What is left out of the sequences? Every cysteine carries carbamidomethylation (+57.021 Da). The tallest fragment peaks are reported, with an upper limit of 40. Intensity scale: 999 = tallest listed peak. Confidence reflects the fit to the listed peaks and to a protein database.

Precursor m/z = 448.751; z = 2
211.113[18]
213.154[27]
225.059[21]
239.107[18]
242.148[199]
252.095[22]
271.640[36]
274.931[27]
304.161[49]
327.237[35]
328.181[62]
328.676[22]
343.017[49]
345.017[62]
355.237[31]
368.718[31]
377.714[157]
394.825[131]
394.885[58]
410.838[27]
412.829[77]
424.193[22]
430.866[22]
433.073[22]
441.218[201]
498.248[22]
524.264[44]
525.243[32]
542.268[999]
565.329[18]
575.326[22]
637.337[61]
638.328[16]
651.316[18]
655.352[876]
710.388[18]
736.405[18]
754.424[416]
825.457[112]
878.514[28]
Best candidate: AAVITHER (0.99)
Intensity explained: 82% | Bonds covered: 6 of 7 | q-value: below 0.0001 | Measured neutral mass: 895.487 Da | Order taken from the database: E7-R8
Identified fragments: b3 at 242.148, y4(2+) at 271.640, y2 at 304.161, a4 at 327.237, y5(2+) at 328.181, b4 at 355.237, y6(2+) at 377.714, y3-NH3 at 424.193, y3 at 441.218, y4-H2O at 524.264, y4-NH3 at 525.243, y4 at 542.268, b6-H2O at 575.326, y5-H2O at 637.337, y5-NH3 at 638.328, y5 at 655.352, y6-H2O at 736.405, y6 at 754.424, y7 at 825.457

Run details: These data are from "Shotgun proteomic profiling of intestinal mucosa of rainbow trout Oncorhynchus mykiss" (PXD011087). Sample: Oncorhynchus mykiss. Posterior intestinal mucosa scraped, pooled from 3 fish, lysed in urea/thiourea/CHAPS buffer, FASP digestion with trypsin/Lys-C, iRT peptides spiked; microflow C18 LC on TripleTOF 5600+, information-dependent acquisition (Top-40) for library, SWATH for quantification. Experimental condition: material: posterior intestinal mucosa; treatment: Yersinia ruckeri biotype 2 (A7959-11) bath exposure; time: 3 days post exposure; extract: FASP tryptic digest. Proteolytic enzyme: trypsin. Instrument used: TripleTOF 5600.